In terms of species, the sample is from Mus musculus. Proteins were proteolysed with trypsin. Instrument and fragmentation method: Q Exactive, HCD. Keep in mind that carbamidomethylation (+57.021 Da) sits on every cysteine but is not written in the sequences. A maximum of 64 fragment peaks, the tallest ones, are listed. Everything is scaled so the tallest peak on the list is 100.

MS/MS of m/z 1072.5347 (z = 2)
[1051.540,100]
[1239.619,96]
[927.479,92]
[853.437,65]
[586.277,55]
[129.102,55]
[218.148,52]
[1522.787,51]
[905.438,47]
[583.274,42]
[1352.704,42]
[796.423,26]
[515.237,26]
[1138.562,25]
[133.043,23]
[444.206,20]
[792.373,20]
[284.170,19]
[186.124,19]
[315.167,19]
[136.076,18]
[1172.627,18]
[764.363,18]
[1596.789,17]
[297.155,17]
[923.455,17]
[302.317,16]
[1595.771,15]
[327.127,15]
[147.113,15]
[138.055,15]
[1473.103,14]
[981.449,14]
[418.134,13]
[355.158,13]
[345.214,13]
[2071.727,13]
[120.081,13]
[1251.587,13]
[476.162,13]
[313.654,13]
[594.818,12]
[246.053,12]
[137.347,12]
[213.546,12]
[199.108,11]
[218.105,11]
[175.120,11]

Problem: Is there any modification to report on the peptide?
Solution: Negative.

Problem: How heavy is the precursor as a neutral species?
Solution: The neutral mass is 2143.055 Da, from (m/z − 1.00728) × 2.

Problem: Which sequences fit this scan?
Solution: GKEFCGLITSPTGPLAACHK - 99%

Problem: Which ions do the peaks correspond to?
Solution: 1051.54 = y(10), 1239.62 = y(12), 853.44 = y(8), 586.28 = y(5), 129.10 = y(1)-H2O, 1352.70 = y(13), 796.42 = y(7), 515.24 = y(4), 1138.56 = y(11), 133.04 = imm C(cam), 444.21 = y(3), 792.37 = b(7), 284.17 = y(2), 186.12 = b(2), 315.17 = b(3), 297.16 = b(3)-H2O, 147.11 = y(1), 120.08 = imm F, 199.11 = internal PT

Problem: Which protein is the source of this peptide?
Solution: Mucin-2 (Fcgbpl1, E9PVG8), residues 1036 to 1055.

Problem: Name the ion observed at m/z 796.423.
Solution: The annotation at m/z 796.423 is y(7), which stands for the last 7 residues (PLAACHK), charge 1+.